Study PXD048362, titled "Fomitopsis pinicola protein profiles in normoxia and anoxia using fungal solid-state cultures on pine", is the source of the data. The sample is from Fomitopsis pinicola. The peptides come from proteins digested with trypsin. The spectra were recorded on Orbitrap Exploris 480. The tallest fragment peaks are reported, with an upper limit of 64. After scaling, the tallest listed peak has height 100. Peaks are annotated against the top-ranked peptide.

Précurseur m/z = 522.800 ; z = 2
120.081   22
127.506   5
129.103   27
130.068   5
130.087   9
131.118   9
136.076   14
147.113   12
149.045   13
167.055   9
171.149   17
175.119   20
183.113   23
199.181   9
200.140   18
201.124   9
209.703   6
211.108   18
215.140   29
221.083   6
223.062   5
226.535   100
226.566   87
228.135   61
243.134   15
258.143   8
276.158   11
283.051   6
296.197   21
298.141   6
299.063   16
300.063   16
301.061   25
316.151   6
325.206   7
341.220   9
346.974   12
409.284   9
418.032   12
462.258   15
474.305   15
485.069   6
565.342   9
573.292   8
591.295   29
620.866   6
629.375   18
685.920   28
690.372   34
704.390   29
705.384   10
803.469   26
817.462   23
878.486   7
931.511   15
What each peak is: y1 = 147.113; y2 = 276.158; y4 = 462.258; y5 = 591.295; y6 = 704.390; y7 = 817.462; y8 = 931.511; b2 = 228.135; b3 = 341.220; y1-H2O = 129.103; y1-NH3 = 130.087; y2-H2O = 258.143; y5-H2O = 573.292; b2-NH3 = 211.108; b5-H2O = 565.342; a2 = 200.140; int(ESV-H2O) = 298.141; int(ESV) = 316.151
Likeliest peptide: LNLLESVEK
How sure: secure, 99%
Modified residues: none
Monoisotopic mass: 1043.5863 Da
Share of listed intensity explained: 32%
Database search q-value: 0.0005